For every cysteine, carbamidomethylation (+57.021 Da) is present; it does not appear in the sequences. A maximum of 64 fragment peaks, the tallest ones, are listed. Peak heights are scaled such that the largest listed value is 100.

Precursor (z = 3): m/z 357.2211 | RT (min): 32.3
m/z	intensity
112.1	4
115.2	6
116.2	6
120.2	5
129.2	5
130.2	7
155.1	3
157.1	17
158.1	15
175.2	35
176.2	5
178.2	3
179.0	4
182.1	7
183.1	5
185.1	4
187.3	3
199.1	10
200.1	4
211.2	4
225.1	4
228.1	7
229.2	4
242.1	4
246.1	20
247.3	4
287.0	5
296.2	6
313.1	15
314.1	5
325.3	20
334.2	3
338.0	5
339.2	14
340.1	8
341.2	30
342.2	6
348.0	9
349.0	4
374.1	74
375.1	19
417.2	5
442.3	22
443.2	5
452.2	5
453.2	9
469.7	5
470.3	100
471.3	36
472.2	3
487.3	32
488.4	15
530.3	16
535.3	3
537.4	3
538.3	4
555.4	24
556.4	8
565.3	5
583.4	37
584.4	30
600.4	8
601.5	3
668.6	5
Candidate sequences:
1. RALELIQAR (0.99)
Precursor error: +1.0 ppm
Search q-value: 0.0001
Neutral mass: 1068.641 Da
Order not shown by the fragments: R1-L3
Assignments: b4 at 470.3, y3 at 374.1, b5 at 583.4, b4 isotope at 471.3, y1 at 175.2, y4 at 487.3, b3 at 341.2, y2 at 246.1, y3 isotope at 375.1, y1-H2O at 157.1, b4-NH3 at 453.2, y5 at 600.4, b4-H2O at 452.2, a1 at 129.2, b5-H2O at 565.3, y5 isotope at 601.5

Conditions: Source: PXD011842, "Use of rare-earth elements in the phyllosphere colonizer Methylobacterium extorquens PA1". Species: Methylorubrum extorquens PA1. Sample conditions: strain: PA1; material: bacterial cells; setting: in planta (Arabidopsis thaliana phyllosphere). Protease: trypsin. These are HCD spectra acquired on Orbitrap Fusion. Fragment masses are of low resolution, good to about 0.5 m/z.